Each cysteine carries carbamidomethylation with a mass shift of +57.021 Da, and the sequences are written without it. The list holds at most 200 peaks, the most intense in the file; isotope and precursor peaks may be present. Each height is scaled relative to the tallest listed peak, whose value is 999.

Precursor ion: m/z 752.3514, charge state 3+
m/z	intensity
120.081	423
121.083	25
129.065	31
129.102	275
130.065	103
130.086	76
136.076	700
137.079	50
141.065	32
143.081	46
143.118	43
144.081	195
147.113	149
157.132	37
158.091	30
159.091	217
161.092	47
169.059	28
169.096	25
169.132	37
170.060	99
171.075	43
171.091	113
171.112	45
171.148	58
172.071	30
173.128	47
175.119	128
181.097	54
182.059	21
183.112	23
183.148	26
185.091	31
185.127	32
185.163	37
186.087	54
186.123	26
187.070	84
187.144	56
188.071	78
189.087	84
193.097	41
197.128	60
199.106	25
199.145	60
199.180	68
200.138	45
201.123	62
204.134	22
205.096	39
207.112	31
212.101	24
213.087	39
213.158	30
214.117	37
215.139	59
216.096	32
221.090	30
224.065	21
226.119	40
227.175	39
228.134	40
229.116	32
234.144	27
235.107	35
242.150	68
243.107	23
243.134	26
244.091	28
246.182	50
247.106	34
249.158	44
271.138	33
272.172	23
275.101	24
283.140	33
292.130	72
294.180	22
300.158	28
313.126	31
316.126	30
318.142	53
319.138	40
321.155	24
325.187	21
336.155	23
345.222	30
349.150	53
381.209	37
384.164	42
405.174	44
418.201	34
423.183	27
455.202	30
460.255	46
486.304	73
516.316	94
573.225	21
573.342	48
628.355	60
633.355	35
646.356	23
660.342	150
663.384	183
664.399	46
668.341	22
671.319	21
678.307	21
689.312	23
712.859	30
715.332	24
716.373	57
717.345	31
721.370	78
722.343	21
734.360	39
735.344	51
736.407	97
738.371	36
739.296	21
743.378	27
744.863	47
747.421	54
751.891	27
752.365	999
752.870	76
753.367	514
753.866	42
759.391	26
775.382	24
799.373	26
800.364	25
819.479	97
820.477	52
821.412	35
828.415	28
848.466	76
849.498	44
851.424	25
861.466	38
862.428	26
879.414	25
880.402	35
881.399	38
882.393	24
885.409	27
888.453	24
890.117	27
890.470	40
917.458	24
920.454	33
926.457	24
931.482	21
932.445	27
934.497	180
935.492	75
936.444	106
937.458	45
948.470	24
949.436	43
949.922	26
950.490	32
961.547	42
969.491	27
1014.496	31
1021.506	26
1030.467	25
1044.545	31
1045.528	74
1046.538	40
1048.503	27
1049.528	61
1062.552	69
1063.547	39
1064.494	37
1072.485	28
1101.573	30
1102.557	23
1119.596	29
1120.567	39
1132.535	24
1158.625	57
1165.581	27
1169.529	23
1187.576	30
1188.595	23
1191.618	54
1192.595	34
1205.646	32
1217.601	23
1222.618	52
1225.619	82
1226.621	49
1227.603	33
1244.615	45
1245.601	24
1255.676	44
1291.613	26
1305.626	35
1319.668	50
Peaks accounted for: y1+ 147.113; y2+ 246.182; y3++ 173.128; y5+ 516.316; y6+ 663.384; y8+ 819.479; y9+ 934.497; y10+ 1062.552; y11+ 1225.619; y16++ 851.424; b2+ 189.087; b3+ 336.155; b4+ 423.183; y1-H2O+ 129.102; y1-NH3+ 130.086; y6-NH3+ 646.356; y10-H2O+ 1044.545; y10-NH3+ 1045.528; y12-H2O++ 668.341; b2-H2O+ 171.075; b3-H2O+ 318.142; b4-H2O+ 405.174; a2+ 161.092; int. GAG 186.087; int. AGY 292.130; int. FGN 319.138; int. GYQ 349.150; immonium F 120.081; immonium Y 136.076; immonium F M+1 121.083; immonium Y M+1 137.079; y8+ M+1 820.477; y9+ M+1 935.492; y10-NH3+ M+1 1046.538; y10+ M+1 1063.547; y11+ M+1 1226.621
Assignment: STFSMGAGYQYQDGVFGNVVK (0.99)
Modified residues: none | Chemical formula: C101H147N25O32S | Monoisotopic mass: 2254.0365 Da | Matched intensity: 30% | Bonds covered: 13 of 20 | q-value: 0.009 | Residues the ladder does not order: S1-T2, G6-Q10, G14-V15, G17-N18

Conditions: Cleavage enzyme: trypsin. The instrument in this experiment was Q Exactive HF; ions were fragmented by HCD.